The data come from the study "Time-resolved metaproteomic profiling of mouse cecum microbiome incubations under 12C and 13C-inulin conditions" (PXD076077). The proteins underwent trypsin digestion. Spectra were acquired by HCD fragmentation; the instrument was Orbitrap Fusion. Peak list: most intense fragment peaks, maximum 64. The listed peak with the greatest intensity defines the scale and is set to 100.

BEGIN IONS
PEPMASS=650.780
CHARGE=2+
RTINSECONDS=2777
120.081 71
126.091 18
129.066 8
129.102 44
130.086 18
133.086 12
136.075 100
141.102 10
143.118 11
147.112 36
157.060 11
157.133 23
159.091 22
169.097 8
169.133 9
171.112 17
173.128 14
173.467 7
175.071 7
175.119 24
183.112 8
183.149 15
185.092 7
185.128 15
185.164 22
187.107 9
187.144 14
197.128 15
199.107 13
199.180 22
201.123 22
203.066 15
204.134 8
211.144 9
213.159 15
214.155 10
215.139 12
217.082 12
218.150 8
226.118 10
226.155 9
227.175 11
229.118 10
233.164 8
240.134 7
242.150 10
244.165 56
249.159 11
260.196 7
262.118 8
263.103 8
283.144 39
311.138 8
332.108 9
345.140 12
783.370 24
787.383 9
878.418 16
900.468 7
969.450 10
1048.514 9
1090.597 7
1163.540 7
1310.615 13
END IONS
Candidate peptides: {"SDEWGMETFAK": 0.99}
Modified residues: none; Elemental formula: C57H81N13O20S; Explained intensity: 27%; Bond coverage: 5 of 10; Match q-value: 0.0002
Peak assignments: imm F (120.081), y1-H2O (129.102), y1-NH3 (130.086), y1 (147.112), imm W (159.091), a2 (175.071), y2-NH3 (201.123), b2 (203.066), y2 (218.150), b3 (332.108), y7 (783.370), y8 (969.450)